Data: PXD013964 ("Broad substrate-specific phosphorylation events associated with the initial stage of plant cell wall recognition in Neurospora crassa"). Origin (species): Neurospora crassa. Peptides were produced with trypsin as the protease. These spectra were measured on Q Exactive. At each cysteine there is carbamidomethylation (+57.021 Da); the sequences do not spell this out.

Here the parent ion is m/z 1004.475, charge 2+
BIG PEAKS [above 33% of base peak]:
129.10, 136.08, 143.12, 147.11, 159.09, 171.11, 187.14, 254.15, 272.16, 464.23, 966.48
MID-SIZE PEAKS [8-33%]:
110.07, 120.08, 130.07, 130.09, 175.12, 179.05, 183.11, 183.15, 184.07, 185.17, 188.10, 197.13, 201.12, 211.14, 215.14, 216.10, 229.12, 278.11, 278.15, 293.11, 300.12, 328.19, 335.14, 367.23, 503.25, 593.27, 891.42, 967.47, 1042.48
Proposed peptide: KVEVNGDNADPLYEWMK
ID confidence: fairly high
Chemical formula: C89H134N22O29S
Calculated monoisotopic mass: 2006.9408 Da
Intensity explained: 45%
Species: Neurospora crassa
Order not shown by the fragments: K1-D10, P11-Y13
Explained peaks: 129.10 is y1-H2O, 159.09 is W immonium, 136.08 is Y immonium, 966.48 is y7, 147.11 is y1, 464.23 is y3, 278.15 is y2, 328.19 is int VEV, 1042.48 is b10, 211.14 is b2-NH3, 593.27 is y4, 130.09 is y1-NH3, 503.25 is int PLYE